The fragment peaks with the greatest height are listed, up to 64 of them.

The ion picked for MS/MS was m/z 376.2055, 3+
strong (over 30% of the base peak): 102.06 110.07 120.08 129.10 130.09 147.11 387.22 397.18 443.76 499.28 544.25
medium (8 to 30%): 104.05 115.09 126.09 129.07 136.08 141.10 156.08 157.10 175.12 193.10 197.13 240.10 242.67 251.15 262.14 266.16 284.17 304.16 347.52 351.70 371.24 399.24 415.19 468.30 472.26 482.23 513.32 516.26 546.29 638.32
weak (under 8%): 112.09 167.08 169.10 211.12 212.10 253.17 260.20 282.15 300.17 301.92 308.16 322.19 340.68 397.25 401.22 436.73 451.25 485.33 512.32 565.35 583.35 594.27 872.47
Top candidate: EERFPAIHK, 99%
Mods: none
Chemical formula: C51H79N15O14
Monoisotopic mass: 1125.5931 Da
Intensity explained: 39%
Cleavages seen: 5 of 8
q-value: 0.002
Taxon: Mus musculus
Measured neutral mass: 1125.595 Da
Residues the ladder does not order: E1-R3, A6-I7
Peaks accounted for:
102.06,a1
110.07,imm. H
112.09,imm. R-17
120.08,imm. F
129.10,y1-18
130.09,y1-17
147.11,y1
266.16,y2-18
284.17,y2
322.19,int. AIH
397.18,b3-18
415.19,b3
468.30,y4
544.25,b4-18
565.35,y5

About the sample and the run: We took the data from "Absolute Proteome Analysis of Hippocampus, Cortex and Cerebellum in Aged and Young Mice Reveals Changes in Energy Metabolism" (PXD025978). The sample derives from Mus musculus. Recorded for this sample: strain: C57BL/10J; extract: SDS lysate, MED FASP LysC and trypsin digest. The protease used was trypsin. Precursors were fragmented using HCD; instrument: Q Exactive HF.